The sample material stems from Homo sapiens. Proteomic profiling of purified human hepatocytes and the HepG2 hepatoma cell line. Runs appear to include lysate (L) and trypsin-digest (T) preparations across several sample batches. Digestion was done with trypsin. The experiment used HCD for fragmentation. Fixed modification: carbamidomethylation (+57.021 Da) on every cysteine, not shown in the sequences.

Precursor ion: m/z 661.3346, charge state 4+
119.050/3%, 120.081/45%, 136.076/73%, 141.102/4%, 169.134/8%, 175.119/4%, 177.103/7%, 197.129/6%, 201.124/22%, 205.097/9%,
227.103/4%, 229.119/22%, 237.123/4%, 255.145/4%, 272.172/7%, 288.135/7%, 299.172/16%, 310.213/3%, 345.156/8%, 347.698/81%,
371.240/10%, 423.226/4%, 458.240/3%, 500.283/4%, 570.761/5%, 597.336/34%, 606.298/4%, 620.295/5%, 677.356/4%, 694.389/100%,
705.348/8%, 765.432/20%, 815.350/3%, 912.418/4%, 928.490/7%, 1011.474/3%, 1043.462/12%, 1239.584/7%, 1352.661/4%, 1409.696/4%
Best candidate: VELNDGHFMPVLGFGTYAPPEVPR 99%
Modified residues: none | Chemical formula: C122H180N30O34S | Precursor mass error: +3.6 ppm | Cleavages seen: 15 of 23 | Protein: Aldo-keto reductase family 1 member C4 (AKR1C4, P17516) | Residues: 8-31 | Order not shown by the fragments: V1-E2, L3-F8, F14-T16
Fragment assignments: 175.119 (y1 +R), 272.172 (y2 +P), 371.240 (y3 +V), 500.283 (y4 +E), 597.336 (y5 +P), 299.172 (y5^2), 694.389 (y6 +P), 347.698 (y6^2), 765.432 (y7 +A), 928.490 (y8 +Y), 229.119 (b2 +VE), 912.418 (b8), 1043.462 (b9 +M), 570.761 (b10^2 +P), 1239.584 (b11 +V), 620.295 (b11^2), 1352.661 (b12 +L), 1409.696 (b13 +G), 705.348 (b13^2), 255.145 (y2-NH3), 677.356 (y6-NH3), 201.124 (a2), 169.134 (internal PV-CO), 177.103 (internal GF-CO), 197.129 (internal PV), 205.097 (internal GF), 227.103 (internal PE), 310.213 (internal PVL), 423.226 (internal PPEV), 120.081 (imm. F), 136.076 (imm. Y)